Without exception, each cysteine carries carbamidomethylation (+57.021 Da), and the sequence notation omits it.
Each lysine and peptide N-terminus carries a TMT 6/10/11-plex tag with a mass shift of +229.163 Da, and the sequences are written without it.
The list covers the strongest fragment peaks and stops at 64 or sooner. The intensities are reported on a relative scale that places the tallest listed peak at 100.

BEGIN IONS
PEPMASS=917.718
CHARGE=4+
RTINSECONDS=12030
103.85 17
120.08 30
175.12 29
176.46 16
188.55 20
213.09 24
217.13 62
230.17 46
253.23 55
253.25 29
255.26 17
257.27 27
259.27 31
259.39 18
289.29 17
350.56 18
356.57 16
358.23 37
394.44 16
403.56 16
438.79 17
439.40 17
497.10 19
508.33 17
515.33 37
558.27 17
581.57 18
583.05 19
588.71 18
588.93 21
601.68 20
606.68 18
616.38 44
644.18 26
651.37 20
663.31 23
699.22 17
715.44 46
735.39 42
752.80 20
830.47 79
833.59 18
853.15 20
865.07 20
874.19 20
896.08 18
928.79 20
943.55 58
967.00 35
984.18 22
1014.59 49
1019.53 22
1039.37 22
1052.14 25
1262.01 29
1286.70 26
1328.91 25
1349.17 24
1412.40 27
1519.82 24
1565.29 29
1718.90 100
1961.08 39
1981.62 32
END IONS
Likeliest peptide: QYVDINFNREPLPDSPFTCMALDVTGALVR
Estimated probability: 90%
Formula: C160[13C]4H256N41[15N]O49S2 | Explained intensity: 35% | Bonds covered: 10 of 29 | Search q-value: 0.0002 | Measured neutral mass: 3666.843 Da | Order not shown by the fragments: Y2-D4, I5-L12, P13-M20, G26-V29
Annotated peaks: 120.08 -> imm F; 175.12 -> y1; 230.17 -> tag ion; 358.23 -> b1; 515.33 -> y5; 616.38 -> y6; 715.44 -> y7; 735.39 -> b4; 830.47 -> y8; 943.55 -> y9; 1014.59 -> y10; 1565.29 -> y28-H2O²⁺; 1718.90 -> b12

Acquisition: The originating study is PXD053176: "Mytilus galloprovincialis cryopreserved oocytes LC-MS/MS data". Sample source (organism): Mytilus galloprovincialis. The sample: material: oocytes; multiplexed conditions: seawater control, DMSO 1.5 M, ethylene glycol 1.5 M, each cryoprotectant with flash freezing or monitored slow freezing; fraction: 6. Enzyme: trypsin. The instrument was LTQ Orbitrap Elite.